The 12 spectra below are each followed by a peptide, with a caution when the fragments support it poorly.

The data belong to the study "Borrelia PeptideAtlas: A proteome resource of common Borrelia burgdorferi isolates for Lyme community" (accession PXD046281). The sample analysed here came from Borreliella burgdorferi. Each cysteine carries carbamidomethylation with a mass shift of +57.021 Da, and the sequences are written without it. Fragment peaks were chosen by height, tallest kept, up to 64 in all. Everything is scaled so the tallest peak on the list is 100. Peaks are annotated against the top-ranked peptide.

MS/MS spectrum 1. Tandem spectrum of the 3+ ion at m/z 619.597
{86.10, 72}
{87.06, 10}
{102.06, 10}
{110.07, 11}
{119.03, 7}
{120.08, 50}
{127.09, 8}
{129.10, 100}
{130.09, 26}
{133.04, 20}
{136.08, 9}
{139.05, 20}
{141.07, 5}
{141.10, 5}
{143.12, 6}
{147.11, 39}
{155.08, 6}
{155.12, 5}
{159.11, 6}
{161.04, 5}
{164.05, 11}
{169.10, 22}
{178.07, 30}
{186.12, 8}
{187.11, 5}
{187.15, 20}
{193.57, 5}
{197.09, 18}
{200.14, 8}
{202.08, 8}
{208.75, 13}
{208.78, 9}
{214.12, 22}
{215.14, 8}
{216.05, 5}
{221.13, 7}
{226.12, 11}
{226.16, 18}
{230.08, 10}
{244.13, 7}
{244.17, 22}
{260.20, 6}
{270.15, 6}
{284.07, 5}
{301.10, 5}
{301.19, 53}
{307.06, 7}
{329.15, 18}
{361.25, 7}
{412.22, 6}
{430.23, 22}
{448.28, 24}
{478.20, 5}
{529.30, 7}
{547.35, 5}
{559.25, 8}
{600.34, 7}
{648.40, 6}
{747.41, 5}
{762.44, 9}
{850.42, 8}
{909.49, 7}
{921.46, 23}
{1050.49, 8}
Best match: no confident match

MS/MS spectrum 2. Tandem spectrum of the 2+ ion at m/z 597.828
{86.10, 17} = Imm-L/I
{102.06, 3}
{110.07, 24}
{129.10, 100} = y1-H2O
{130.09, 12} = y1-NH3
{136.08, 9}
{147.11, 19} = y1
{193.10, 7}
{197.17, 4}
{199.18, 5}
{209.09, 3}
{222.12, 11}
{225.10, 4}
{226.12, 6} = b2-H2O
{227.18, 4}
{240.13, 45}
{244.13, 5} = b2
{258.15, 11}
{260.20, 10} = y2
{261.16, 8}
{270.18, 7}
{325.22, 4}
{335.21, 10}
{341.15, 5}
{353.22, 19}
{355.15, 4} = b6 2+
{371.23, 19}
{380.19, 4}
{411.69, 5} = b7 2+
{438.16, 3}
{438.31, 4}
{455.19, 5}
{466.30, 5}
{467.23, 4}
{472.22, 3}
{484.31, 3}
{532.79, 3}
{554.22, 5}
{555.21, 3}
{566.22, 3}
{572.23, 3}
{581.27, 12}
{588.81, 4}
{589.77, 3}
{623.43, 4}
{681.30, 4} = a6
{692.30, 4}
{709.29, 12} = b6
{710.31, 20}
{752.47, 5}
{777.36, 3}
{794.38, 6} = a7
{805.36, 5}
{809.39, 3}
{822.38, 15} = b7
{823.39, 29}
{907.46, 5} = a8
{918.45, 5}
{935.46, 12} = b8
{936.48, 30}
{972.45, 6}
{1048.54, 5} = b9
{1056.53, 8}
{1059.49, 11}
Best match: KDLT(ph)NGILLK, confident, 99%
Modifications: phosphorylation on T4
Backbone bonds with an ion: 5 of 9

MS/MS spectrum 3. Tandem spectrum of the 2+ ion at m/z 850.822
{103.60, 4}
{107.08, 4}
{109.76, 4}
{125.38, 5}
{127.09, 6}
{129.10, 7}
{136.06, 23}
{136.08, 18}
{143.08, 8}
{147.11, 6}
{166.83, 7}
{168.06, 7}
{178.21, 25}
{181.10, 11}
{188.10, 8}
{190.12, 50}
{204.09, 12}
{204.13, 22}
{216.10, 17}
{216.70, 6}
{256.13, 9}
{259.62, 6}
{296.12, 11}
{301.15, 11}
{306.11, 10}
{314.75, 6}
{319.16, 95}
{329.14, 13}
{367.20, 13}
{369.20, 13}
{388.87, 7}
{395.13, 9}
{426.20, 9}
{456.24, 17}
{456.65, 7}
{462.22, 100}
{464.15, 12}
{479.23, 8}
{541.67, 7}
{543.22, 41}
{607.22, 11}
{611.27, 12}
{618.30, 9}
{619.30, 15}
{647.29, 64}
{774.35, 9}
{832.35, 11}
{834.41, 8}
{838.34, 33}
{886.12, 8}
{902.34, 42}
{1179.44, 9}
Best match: no reliable match

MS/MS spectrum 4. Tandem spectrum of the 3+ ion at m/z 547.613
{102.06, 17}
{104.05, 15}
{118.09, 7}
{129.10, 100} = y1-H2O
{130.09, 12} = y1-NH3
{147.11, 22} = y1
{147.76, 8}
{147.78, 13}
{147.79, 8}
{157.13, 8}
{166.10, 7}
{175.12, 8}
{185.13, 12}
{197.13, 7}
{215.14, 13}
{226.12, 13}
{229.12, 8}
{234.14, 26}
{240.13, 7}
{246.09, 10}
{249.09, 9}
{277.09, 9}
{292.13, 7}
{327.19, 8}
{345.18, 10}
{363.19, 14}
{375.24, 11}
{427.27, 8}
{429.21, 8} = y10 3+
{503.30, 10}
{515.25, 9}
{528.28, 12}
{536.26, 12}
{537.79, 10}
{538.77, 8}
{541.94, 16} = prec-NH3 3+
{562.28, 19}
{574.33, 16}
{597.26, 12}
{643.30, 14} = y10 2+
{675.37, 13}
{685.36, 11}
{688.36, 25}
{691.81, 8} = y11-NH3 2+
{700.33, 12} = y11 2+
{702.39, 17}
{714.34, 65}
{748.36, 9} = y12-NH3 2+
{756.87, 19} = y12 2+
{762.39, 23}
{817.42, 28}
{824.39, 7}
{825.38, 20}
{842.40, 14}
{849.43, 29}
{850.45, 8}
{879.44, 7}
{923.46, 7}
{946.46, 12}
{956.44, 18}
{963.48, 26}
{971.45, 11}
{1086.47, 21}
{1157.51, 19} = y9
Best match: KINKSPAIFDY(ph)HK, likely, 75% or KINKS(ph)PAIFDYHK, unlikely, 10%

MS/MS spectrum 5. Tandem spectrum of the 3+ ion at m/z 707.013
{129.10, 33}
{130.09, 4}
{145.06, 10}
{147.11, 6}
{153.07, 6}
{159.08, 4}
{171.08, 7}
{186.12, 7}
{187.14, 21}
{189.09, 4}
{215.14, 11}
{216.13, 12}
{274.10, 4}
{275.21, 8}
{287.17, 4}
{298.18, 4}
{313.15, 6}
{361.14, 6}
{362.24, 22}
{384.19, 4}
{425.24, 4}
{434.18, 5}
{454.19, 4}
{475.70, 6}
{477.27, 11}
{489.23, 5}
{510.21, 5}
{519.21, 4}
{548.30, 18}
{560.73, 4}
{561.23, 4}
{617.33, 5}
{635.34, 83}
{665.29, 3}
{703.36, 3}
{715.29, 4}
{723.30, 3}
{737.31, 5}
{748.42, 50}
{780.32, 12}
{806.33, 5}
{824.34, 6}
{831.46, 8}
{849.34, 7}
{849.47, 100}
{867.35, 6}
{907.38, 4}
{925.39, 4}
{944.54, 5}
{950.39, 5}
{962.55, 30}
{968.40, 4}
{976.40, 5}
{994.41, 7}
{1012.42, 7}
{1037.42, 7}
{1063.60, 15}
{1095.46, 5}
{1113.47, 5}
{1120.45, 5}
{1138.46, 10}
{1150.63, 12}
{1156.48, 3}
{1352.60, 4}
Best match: unknown

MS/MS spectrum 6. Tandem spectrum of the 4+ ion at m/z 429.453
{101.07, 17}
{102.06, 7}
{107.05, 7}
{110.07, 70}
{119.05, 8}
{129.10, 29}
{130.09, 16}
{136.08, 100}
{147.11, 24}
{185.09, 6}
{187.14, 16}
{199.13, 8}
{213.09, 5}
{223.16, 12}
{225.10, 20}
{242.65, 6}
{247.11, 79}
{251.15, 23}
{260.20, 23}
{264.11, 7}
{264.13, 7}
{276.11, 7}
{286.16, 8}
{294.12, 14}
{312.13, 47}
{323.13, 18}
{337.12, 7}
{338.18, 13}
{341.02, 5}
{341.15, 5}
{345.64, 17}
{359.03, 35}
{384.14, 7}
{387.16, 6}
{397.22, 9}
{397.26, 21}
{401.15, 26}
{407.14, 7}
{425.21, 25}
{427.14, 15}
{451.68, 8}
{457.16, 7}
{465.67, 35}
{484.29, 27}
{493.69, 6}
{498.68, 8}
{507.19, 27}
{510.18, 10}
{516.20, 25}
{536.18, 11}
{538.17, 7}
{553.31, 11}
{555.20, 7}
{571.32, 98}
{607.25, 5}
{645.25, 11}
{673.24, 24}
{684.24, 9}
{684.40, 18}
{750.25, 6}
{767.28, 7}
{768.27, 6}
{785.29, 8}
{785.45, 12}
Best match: not identified

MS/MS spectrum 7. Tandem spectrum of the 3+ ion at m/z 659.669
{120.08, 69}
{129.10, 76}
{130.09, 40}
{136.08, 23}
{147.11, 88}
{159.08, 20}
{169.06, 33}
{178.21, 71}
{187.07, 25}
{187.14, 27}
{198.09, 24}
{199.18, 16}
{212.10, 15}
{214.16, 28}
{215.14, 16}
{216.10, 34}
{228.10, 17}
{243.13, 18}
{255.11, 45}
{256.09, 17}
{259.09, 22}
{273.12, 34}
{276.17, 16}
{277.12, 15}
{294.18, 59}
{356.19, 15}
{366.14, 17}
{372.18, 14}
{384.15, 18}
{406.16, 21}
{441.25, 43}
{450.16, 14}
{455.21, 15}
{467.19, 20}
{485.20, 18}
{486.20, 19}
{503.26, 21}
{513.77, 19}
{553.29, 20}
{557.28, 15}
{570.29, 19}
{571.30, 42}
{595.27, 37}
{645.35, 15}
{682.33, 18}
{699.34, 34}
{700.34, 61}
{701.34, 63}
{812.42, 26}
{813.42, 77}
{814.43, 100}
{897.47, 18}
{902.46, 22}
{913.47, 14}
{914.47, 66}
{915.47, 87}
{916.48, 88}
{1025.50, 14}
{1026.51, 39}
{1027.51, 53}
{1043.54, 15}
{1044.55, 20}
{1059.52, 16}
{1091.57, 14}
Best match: no peptide assigned

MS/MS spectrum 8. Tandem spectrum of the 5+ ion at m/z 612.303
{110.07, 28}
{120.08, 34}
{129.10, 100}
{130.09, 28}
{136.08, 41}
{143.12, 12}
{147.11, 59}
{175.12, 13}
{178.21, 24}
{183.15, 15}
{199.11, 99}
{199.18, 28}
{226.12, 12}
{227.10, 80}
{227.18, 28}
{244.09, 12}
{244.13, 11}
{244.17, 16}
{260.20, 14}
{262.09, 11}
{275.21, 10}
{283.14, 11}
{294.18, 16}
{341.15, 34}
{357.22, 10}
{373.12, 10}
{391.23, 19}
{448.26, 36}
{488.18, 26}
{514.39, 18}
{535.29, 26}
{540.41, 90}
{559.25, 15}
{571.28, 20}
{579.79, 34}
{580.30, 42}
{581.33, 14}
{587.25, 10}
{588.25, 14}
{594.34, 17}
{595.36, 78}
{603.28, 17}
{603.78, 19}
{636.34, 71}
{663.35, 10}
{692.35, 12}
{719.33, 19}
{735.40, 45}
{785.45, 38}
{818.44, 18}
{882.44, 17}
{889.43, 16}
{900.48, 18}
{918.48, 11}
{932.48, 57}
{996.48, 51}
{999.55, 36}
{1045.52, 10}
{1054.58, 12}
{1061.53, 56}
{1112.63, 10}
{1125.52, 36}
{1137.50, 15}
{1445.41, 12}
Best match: not identified

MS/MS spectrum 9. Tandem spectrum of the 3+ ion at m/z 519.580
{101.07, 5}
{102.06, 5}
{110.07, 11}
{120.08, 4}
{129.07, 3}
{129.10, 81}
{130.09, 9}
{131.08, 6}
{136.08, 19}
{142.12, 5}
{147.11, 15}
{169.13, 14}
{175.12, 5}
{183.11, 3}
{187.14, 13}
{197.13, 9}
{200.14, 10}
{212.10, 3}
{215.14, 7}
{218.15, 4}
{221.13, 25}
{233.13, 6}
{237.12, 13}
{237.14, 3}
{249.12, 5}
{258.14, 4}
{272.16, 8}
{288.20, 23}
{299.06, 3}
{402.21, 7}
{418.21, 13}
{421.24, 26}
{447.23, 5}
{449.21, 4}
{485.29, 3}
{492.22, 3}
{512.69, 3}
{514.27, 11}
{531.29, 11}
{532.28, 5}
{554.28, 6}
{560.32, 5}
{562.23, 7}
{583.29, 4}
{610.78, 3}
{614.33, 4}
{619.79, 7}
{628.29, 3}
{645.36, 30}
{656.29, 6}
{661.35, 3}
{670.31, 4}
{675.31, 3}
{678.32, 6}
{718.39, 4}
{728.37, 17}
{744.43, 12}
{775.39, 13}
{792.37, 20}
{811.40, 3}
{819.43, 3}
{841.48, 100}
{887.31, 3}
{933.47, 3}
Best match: unidentified

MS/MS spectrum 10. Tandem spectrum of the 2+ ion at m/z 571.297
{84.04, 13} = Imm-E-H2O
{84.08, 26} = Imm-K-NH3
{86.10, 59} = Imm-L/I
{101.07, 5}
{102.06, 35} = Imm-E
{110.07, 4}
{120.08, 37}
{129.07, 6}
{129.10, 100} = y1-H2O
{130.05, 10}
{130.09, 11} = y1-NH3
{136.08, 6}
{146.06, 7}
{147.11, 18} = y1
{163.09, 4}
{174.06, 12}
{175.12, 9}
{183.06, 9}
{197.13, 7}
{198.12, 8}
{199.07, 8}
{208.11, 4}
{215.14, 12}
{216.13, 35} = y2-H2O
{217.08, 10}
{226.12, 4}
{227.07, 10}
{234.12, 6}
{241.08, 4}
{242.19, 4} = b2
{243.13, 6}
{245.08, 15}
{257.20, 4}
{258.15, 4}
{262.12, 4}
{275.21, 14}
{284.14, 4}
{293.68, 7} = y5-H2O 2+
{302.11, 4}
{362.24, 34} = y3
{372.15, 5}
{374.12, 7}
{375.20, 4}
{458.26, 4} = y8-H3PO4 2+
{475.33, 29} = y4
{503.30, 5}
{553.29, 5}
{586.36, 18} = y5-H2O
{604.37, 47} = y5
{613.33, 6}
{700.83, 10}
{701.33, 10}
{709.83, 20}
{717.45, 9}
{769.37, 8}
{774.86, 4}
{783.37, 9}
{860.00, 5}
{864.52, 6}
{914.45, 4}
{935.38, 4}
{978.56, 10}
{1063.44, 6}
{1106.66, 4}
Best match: KLDT(ph)EIKSK, probable, 95%
Modifications: phosphorylation on T4
Backbone bonds with an ion: 5 of 8

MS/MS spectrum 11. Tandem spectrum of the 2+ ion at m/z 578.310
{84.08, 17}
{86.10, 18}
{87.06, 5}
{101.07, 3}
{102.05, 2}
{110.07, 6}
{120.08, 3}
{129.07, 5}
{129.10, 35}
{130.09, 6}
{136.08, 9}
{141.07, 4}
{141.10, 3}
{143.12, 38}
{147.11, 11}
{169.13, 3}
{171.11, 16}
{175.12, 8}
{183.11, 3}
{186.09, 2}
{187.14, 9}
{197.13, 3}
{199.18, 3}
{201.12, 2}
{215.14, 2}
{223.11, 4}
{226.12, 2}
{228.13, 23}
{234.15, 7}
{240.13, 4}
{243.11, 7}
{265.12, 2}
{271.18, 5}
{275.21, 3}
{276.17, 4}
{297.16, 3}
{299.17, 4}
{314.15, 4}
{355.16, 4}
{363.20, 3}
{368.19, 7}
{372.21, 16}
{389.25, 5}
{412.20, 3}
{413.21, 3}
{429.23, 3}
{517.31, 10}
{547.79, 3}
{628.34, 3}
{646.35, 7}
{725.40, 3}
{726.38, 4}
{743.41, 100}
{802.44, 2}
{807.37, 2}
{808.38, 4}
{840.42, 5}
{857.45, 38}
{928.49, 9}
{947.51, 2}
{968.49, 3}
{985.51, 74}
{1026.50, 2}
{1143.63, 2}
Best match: none found

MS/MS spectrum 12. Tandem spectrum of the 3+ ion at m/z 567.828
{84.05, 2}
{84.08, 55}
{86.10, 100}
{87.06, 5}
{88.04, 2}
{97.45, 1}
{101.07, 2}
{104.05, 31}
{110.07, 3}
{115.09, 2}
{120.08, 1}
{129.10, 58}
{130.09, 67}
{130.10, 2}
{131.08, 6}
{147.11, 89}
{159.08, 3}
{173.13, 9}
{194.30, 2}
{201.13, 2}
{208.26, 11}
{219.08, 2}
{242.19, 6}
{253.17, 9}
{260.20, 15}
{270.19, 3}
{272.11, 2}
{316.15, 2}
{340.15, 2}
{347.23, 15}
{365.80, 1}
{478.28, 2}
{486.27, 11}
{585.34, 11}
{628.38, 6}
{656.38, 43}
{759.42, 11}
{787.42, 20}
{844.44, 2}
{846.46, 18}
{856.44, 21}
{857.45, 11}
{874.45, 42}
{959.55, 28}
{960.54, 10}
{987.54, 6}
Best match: unidentified